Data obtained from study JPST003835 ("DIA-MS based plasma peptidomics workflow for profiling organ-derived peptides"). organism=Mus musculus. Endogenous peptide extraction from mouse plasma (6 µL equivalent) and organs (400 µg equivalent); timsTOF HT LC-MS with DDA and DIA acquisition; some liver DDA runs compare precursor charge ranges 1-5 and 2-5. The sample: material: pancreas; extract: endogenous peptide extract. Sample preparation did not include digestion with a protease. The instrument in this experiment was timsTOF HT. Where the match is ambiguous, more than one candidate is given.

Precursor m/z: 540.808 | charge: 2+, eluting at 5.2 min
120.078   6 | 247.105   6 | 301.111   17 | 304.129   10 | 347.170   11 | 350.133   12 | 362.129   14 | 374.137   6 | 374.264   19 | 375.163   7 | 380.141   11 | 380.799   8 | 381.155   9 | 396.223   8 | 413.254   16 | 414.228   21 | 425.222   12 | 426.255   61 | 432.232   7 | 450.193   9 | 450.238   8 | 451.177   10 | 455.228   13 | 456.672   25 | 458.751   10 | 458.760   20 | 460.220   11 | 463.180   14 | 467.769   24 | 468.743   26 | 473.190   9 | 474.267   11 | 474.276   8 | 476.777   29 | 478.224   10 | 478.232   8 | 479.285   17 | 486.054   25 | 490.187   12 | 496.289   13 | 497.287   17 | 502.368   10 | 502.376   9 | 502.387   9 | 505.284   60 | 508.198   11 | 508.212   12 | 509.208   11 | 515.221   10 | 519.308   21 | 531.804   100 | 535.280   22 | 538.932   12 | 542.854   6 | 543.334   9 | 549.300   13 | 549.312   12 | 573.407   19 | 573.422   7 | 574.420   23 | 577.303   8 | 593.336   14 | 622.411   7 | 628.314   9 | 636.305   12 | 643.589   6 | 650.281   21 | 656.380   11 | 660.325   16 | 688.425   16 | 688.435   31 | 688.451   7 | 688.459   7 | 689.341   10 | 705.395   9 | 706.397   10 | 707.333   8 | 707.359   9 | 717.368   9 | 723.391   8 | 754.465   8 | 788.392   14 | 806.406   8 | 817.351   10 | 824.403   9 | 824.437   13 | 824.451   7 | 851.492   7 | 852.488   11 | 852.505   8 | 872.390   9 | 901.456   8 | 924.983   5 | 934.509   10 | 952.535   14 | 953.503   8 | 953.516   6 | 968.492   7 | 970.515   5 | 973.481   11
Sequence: AGTYDAKVKK, 99%
Mods: none; Theoretical neutral mass: 1079.5975 Da; Cleavages seen: 9 of 9; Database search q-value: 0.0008; Protein's organism: Mus musculus; Precursor neutral mass: 1079.601 Da; Order not fixed by the main ion series: none
Fragment annotation: 350.133 (internal-YDA); 375.163 (b4-18); 380.141 (internal-TYD); 426.255 (y7^2); 458.751 (b9-18^2); 467.769 (y8-18^2); 476.777 (y8^2); 490.187 (b5-18); 496.289 (y9-18^2); 502.368 (y4); 505.284 (y9^2); 508.198 (b5); 531.804 (p-18^2); 573.407 (y5); 688.435 (y6); 707.333 (b7); 788.392 (b8-18); 806.406 (b8); 851.492 (y7); 934.509 (b9); 952.535 (y8)